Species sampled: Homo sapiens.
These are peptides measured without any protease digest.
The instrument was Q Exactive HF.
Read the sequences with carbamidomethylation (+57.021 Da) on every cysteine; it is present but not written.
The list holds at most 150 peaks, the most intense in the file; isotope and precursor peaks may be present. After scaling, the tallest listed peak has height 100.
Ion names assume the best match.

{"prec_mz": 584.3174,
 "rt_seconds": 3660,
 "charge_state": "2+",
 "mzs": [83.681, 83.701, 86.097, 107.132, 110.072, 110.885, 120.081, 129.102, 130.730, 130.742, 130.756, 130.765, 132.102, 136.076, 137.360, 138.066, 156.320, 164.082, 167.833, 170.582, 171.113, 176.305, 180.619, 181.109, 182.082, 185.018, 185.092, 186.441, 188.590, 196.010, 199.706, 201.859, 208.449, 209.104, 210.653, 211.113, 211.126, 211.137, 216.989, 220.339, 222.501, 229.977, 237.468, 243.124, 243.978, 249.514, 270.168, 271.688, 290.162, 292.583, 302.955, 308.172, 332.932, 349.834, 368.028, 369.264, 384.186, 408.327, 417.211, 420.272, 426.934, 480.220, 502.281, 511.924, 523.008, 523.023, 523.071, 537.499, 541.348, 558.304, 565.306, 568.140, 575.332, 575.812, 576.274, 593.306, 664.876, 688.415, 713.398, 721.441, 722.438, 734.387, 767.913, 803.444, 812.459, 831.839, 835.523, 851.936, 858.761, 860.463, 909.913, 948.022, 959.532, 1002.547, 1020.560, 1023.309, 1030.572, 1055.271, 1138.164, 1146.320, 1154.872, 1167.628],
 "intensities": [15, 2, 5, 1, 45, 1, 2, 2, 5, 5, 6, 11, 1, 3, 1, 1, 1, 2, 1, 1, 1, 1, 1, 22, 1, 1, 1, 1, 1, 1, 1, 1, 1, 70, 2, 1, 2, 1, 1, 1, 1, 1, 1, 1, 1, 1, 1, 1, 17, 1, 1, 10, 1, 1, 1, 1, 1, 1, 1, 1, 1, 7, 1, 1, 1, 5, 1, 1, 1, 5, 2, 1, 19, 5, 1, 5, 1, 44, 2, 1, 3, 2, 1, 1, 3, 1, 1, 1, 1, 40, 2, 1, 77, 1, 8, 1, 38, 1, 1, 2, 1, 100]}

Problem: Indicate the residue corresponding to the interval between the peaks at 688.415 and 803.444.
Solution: The spacing comes out at 115.029. That corresponds to aspartate (D), residue mass 115.027.

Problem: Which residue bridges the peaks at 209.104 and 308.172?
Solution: That is a gap of 99.068, so it matches valine (V) (residue mass 99.068).

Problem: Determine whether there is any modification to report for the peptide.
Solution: No, there is none to report.

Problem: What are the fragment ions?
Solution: [(575.332, "y5"), (688.415, "y6"), (803.444, "y7"), (860.463, "y8"), (959.532, "y9"), (1030.572, "y10"), (209.104, "b2"), (308.172, "b3"), (480.220, "b5"), (593.306, "b6"), (1002.547, "b10"), (558.304, "y5-NH3"), (290.162, "b3-H2O"), (181.109, "a2"), (565.306, "a6"), (1167.628, "precursor"), (171.113, "internal-AV"), (86.097, "immonium L/I"), (110.072, "immonium H"), (120.081, "immonium F")]

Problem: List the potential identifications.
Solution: HAVGDIPGVRF, high, 99%